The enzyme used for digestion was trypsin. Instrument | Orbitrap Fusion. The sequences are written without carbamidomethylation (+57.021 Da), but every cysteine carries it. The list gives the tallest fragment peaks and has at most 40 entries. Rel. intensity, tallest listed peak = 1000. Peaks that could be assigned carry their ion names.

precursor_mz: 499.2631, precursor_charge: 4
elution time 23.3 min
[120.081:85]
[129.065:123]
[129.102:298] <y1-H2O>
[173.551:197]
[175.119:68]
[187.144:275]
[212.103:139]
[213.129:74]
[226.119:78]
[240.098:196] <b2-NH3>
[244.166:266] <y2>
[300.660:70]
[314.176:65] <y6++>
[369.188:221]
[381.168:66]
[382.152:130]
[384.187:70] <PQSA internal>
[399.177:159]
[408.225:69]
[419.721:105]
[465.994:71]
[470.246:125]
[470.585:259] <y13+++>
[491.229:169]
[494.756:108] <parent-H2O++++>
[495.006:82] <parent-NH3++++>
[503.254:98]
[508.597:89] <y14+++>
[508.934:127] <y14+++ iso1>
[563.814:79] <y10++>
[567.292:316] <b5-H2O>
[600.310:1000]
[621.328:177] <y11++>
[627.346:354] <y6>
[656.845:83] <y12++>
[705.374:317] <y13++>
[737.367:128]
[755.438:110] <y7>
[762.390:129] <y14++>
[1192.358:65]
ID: QQTINPADKNEKPQSAPK (90%)
Molecular formula: C84H140N26O30; Precursor error: +0.2 ppm; Share of listed intensity explained: 47%; Cleavages seen: 8 of 17; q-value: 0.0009; Measured neutral mass: 1993.023 Da